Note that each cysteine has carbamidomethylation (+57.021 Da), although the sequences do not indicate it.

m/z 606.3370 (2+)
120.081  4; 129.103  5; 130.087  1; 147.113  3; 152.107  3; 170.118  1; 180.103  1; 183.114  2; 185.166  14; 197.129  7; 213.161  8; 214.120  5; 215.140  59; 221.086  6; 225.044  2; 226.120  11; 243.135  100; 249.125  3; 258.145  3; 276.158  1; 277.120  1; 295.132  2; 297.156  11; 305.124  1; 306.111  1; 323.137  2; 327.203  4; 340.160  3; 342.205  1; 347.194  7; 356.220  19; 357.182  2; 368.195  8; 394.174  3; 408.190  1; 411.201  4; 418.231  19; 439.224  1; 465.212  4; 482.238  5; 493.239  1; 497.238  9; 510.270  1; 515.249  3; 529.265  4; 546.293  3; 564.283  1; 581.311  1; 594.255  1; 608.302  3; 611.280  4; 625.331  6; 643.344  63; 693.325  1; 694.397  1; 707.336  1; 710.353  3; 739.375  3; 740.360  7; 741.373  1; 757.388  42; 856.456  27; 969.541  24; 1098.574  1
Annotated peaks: 147.113 -> y1, 276.158 -> y2, 347.194 -> y3, 418.231 -> y4, 546.293 -> y5, 643.344 -> y6, 757.388 -> y7, 856.456 -> y8, 969.541 -> y9, 1098.574 -> y10, 243.135 -> b2, 356.220 -> b3, 129.103 -> y1-H2O, 130.087 -> y1-NH3, 258.145 -> y2-H2O, 529.265 -> y5-NH3, 625.331 -> y6-H2O, 739.375 -> y7-H2O, 740.360 -> y7-NH3, 215.140 -> a2, 185.166 -> int(IV-CO), 213.161 -> int(IV), 214.120 -> int(VN), 226.120 -> int(PQ), 297.156 -> int(PQA), 327.203 -> int(IVN), 342.205 -> int(EIV), 368.195 -> int(PQAA), 411.201 -> int(NPQA), 497.238 -> int(PQAAE)
Shortlist:
  LEIVNPQAAEK (very high)
Mods: none; Formula: C53H90N14O18; Theoretical neutral mass: 1210.6558 Da; Intensity explained: 85%; From protein: U4/U6 small nuclear ribonucleoprotein Prp31 (PRPF31, Q8WWY3); Residues: 460-470; Order not shown by the fragments: none

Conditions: The sample was sourced from Homo sapiens. MS2 fragmentation method: HCD.